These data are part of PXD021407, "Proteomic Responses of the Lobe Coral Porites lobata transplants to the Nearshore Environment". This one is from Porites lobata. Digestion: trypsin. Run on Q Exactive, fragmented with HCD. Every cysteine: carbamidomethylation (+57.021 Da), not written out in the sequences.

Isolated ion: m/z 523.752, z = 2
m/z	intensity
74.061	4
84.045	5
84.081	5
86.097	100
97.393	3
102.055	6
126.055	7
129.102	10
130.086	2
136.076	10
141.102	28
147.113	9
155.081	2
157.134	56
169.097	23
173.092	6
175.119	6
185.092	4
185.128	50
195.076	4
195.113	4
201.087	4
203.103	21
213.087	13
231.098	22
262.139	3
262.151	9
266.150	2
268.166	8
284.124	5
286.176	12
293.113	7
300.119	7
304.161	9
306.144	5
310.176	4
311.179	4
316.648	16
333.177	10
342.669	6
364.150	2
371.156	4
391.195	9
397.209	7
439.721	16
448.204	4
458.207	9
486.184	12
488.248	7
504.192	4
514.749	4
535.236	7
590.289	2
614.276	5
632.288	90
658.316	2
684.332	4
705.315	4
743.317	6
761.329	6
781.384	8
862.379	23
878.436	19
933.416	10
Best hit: LATEPSDADK, 0.99
PTMs: none | Elemental formula: C43H71N11O19 | Explained intensity: 72% | Cleavages seen: 9 of 9 | Protein match: ACB domain-containing protein (PLOB_00024463, A0ABN8RTM8) | Neutral mass: 1045.489 Da | Stretches of unproven order: none
Ion assignments: imm. T 74.06, imm. E-H2O 84.05, imm. K-NH3 84.08, imm. L/I 86.10, imm. E 102.06, y1-H2O 129.10, y1-NH3 130.09, y1 147.11, internal-AT-H2O 155.08, a2 157.13, internal-AT 173.09, internal-PS 185.09, b2 185.13, internal-TE-CO 203.10, internal-TE-H2O 213.09, internal-TE 231.10, y2 262.14, b3-H2O 268.17, b3 286.18, internal-PSD 300.12, y6(2+) 316.65, y3 333.18, internal-PSDA 371.16, b4-H2O 397.21, y4 448.20, y9-H2O(2+) 458.21, internal-PSDAD 486.18, parent-H2O(2+) 514.75, y5 535.24, y6-H2O 614.28, y6 632.29, y7-H2O 743.32, y7 761.33, y8 862.38, y9 933.42